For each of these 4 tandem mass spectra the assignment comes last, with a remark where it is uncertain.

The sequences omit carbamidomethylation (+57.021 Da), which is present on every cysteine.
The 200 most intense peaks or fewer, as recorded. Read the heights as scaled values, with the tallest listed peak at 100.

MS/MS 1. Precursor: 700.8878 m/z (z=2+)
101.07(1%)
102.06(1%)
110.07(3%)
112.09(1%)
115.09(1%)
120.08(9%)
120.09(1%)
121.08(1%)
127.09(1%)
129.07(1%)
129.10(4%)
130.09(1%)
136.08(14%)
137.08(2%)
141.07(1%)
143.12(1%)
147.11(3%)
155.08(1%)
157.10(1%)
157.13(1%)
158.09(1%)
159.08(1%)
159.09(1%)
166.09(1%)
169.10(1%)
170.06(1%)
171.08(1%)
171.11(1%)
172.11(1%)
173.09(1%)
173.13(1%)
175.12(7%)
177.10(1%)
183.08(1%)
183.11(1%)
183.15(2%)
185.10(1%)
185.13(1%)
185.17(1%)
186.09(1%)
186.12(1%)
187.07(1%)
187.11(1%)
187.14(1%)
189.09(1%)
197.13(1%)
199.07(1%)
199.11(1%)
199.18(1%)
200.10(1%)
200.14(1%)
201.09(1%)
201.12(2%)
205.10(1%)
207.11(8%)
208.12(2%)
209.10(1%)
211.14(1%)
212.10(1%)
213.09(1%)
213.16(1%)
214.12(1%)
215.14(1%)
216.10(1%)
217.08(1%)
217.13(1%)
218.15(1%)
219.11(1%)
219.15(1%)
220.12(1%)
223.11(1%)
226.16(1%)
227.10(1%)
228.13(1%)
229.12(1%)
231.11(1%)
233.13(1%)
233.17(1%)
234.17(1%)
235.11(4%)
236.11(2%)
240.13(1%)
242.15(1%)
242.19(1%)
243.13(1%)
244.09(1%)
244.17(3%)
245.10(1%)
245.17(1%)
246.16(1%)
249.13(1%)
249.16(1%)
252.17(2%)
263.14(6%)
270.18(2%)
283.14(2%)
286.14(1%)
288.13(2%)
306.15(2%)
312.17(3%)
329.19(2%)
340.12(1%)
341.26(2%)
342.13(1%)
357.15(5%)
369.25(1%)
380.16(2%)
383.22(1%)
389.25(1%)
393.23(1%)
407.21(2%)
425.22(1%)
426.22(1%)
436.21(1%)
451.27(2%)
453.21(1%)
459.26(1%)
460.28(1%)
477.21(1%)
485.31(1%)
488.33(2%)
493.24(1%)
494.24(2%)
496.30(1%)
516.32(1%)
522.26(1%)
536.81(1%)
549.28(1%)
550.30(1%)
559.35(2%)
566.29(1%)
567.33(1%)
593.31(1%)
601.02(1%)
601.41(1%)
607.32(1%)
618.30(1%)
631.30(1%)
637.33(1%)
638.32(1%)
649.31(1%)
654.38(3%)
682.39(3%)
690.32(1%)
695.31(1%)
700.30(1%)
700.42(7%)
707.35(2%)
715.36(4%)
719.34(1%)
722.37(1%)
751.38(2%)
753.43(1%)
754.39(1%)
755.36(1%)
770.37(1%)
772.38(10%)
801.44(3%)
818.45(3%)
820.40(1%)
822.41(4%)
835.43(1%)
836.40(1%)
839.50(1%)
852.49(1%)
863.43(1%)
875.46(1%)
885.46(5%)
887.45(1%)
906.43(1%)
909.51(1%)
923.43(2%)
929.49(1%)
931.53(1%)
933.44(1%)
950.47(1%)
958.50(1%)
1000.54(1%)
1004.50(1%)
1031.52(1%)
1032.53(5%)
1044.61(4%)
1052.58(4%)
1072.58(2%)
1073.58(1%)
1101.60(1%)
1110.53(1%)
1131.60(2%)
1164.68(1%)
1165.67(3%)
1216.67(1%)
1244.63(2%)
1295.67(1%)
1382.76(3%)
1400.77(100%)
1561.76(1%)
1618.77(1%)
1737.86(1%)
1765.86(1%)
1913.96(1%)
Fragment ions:
175.12	y1
618.30	y6
715.36	y7
772.38	y8
885.46	y9
1032.53	y10
1131.60	y11
270.18	b2
369.25	b3
516.32	b4
158.09	y1-NH3
252.17	b2-H2O
460.28	b9-H2O^2
129.10	a1
242.19	a2
341.26	a3
488.33	a4
1400.77	p
112.09	imm. R-NH3
120.08	imm. F
121.08	imm. F M+1
Possible peptides:
1. K(+27.99)IVFIGPPGSAMR: favoured
2. (+27.99)-KIVFIGPPGSAMR: outside chance
Neutral mass: 1399.761 Da

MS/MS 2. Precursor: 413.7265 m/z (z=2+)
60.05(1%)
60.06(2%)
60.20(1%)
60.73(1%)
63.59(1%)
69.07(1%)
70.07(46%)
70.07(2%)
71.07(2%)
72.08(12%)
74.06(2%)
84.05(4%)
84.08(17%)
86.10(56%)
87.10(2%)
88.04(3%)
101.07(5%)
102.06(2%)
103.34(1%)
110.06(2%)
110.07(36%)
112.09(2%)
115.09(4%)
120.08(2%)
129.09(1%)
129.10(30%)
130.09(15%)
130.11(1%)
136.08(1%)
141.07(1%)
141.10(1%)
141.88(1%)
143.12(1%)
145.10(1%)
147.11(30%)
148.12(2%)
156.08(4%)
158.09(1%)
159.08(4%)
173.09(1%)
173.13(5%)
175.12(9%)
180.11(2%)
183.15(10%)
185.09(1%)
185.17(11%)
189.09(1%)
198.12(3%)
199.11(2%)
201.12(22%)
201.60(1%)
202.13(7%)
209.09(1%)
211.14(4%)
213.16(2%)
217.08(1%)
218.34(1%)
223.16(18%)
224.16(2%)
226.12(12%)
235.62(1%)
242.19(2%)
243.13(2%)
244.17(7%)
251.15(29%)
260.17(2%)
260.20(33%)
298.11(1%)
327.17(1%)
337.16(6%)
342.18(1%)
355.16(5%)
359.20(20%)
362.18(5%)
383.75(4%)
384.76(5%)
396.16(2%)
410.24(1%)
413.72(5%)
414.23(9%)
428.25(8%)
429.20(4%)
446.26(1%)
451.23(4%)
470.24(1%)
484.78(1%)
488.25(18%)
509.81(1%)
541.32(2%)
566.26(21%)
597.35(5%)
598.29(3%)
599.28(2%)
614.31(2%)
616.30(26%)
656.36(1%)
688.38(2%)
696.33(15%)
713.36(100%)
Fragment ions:
175.12	y1
359.20	y3
488.25	y4
616.30	y5
713.36	y6
211.14	b2
158.09	y1-NH3
342.18	y3-NH3
470.24	y4-H2O
598.29	y5-H2O
599.28	y5-NH3
696.33	y6-NH3
183.15	a2
413.72	p^2
185.09	int. PS
198.12	int. PQ-CO
226.12	int. PQ
355.16	int. PQE
60.05	imm. S
70.07	imm. P
84.05	imm. E-H2O
86.10	imm. L/I
101.07	imm. Q
102.06	imm. E
112.09	imm. R-NH3
71.07	imm. P M+1
87.10	imm. L/I M+1
Possible peptides:
1. LPQEPSR: probable
Mods: none
Share of listed intensity explained: 46%
Bond coverage: 5 of 6
Neutral mass: 825.438 Da
Order not shown by the fragments: P5-S6

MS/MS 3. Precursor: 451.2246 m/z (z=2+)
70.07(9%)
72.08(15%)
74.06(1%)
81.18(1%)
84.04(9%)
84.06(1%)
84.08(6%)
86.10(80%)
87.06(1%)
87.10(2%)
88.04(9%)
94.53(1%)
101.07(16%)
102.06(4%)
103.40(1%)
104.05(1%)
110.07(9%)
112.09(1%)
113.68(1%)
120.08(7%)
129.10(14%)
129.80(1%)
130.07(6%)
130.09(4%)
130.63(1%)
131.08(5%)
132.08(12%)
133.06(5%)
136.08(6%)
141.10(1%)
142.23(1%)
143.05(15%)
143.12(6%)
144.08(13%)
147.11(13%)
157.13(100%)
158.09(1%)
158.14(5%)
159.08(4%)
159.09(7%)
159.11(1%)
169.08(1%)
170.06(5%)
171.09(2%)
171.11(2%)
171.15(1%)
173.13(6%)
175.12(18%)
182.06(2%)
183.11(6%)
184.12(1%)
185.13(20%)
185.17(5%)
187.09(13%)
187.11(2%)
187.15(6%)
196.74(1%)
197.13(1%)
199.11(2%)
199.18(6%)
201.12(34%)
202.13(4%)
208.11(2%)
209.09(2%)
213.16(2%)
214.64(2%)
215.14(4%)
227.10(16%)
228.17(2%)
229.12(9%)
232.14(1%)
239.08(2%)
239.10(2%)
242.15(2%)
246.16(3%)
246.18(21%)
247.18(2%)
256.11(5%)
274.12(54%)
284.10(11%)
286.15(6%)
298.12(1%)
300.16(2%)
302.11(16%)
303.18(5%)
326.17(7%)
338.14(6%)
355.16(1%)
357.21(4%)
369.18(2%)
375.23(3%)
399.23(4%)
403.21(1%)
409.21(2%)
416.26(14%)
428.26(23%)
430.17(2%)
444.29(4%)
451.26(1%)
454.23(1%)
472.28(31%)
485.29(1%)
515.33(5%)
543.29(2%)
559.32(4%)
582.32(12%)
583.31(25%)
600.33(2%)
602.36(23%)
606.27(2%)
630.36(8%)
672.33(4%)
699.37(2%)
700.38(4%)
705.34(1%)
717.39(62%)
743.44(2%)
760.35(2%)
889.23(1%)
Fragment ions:
175.12	y1
232.14	y2
428.26	y4
214.64	y4^2
543.29	y5
672.33	y6
229.12	b2
158.09	y1-NH3
88.04	a1
201.12	a2
369.18	int. DPVG
70.07	imm. P
72.08	imm. V
84.04	imm. E-H2O
86.10	imm. L/I
102.06	imm. E
112.09	imm. R-NH3
87.10	imm. L/I M+1
202.13	a2 M+1
Possible peptides:
1. DLEDPVGR as its M+1 isotope: uncertain
Neutral mass: 900.435 Da (M+1 peak)

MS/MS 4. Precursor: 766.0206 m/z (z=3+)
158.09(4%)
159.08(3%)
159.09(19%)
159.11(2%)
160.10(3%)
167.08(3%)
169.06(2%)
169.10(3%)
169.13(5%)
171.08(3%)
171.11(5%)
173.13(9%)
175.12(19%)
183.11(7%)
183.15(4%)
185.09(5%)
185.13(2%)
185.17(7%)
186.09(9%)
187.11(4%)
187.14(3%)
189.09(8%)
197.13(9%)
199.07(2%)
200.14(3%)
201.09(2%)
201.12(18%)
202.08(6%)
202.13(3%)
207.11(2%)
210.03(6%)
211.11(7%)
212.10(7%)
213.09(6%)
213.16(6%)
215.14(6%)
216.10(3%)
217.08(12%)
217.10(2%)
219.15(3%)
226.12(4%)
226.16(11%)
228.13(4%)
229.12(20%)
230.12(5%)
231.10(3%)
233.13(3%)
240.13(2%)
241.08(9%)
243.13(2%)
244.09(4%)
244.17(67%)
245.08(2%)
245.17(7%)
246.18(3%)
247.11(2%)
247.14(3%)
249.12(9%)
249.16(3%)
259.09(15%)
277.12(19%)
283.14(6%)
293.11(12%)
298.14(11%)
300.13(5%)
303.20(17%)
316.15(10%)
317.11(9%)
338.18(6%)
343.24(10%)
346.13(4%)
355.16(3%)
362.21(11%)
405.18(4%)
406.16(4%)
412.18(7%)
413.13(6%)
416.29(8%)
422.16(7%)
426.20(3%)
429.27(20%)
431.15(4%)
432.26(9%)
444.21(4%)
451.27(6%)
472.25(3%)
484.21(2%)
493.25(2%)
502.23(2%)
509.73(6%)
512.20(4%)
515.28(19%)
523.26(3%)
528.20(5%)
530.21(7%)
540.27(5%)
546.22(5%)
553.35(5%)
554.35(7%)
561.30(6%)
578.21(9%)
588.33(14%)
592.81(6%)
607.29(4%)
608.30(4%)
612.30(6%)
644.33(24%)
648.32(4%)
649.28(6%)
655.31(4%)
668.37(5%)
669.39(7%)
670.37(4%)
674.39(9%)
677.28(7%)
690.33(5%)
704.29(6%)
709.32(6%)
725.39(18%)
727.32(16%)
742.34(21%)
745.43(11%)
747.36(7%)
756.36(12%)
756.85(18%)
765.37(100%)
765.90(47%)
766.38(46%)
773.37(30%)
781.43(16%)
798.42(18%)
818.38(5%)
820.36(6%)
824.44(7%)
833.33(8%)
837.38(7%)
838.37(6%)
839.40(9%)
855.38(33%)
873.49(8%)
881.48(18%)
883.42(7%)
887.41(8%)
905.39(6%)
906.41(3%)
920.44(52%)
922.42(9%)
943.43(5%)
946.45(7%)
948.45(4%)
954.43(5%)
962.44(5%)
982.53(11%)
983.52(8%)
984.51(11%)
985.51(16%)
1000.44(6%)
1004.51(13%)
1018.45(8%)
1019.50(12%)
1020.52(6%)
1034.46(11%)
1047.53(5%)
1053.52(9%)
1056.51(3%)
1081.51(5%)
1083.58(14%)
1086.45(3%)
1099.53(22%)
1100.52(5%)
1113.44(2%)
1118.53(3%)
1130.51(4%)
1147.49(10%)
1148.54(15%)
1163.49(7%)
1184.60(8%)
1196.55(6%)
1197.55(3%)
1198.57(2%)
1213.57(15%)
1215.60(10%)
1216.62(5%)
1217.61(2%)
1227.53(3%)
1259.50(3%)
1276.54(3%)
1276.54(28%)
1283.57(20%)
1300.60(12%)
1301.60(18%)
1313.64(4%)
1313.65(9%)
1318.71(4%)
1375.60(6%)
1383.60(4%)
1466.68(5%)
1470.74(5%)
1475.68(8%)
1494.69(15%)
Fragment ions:
175.12	y1
432.26	y4
561.30	y5
674.39	y6
745.43	y7
873.49	y8
1004.51	y9
1215.60	y11
186.09	b2
1198.57	y11-NH3
169.06	b2-NH3
158.09	a2
Possible peptides:
1. NAN(+0.98)IYMNSGNPNMQALESVAR as its M+1 isotope: outside chance
2. NANIYMN(+0.98)SGNPNMQALESVAR as its M+1 isotope: outside chance
3. NANIYMNSGN(+0.98)PNMQALESVAR as its M+1 isotope: outside chance
Neutral mass: 2295.040 Da (M+1 peak)

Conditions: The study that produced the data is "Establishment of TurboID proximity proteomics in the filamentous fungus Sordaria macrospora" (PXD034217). The sample material stems from Sordaria macrospora. Mycelium ground in liquid nitrogen, lysed, SDS-denatured; biotinylated proteins enriched on Strep-Tactin Sepharose, short SDS-PAGE, in-gel trypsin digest, C18 StageTips; nanoLC C18 50 cm, Q Exactive HF, HCD, label-free quantification (MaxQuant). Proteins were proteolysed with trypsin. The peptides were measured on Q Exactive HF. Charge deconvolution was applied to those fragments whose charge was readable.